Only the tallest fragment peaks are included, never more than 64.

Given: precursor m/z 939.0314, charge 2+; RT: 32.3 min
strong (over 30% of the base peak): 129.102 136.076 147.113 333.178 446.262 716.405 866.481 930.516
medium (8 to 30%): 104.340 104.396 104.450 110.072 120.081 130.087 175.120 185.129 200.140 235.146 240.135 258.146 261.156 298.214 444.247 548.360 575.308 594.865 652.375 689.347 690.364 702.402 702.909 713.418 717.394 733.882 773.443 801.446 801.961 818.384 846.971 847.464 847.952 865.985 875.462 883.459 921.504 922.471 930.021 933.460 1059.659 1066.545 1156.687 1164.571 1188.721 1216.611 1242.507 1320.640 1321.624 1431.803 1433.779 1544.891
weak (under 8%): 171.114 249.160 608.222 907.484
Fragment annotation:
147.113 y1 +K
333.178 y3 +GE
446.262 y4 +L
575.308 y5 +E
689.347 y6 +N
818.384 y7 +E
1216.611 y10 +REL
733.882 y12++ +HL
846.971 y14++ +LL
185.129 b2 +IA
298.214 b3 +L
548.360 b5 +LH
1059.659 b9
1188.721 b10 +E
594.865 b10++
1431.803 b12 +NE
716.405 b12++
1544.891 b13 +L
801.446 b14++ +G
865.985 b15++ +E
129.102 y1-H2O
130.087 y1-NH3
258.146 y2-H2O
930.021 parent-H2O++
930.516 parent-NH3++
171.114 int(LG)
110.072 H immonium
Peptide: IALLHLRELENELGEK
Certainty: 0.50
Also possible: IALIHLRELENELGEK 0.50
These differ only by I and L, which have the same mass.
Measured neutral mass: 1876.048 Da

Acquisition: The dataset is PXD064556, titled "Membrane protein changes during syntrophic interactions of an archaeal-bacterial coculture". Organisms in this study: Nitratidesulfovibrio vulgaris str. Hildenborough and Methanococcus maripaludis S2. The sample: treatment: monoculture; material: whole cells; medium: CCMA medium, anaerobic, 37 °C; time: stationary phase. Protease used: trypsin. Tandem mass spectra were obtained on Orbitrap Exploris 480 by means of HCD fragmentation.